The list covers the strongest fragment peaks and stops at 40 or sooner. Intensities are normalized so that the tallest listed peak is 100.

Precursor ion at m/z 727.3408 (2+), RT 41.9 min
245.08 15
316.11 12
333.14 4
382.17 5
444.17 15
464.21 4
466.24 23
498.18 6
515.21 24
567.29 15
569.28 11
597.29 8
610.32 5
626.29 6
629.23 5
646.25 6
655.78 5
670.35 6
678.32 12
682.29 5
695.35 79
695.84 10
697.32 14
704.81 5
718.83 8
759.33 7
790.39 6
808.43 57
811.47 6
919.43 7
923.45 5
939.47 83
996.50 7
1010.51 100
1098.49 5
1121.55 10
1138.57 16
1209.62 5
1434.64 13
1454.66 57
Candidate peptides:
  DEAQAMIQTGYAR (0.99)
Mods: none; Theoretical neutral mass: 1452.6667 Da; Mass error: +0.2 ppm; Bonds covered: 8 of 12; Order not shown by the fragments: D1-E2, G10-R13
Interpreted peaks:
245.08	b2
316.11	b3
444.17	b4
466.24	y4
498.18	b5-NH3
515.21	b5
567.29	y5
629.23	b6-NH3
646.25	b6
678.32	y6-NH3
695.35	y6
718.83	precursor-NH3++
759.33	b7
808.43	y7
939.47	y8
1010.51	y9
1121.55	y10-NH3
1138.57	y10
1209.62	y11

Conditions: Digestion protease: trypsin. Tandem mass spectra were obtained on timsTOF Pro.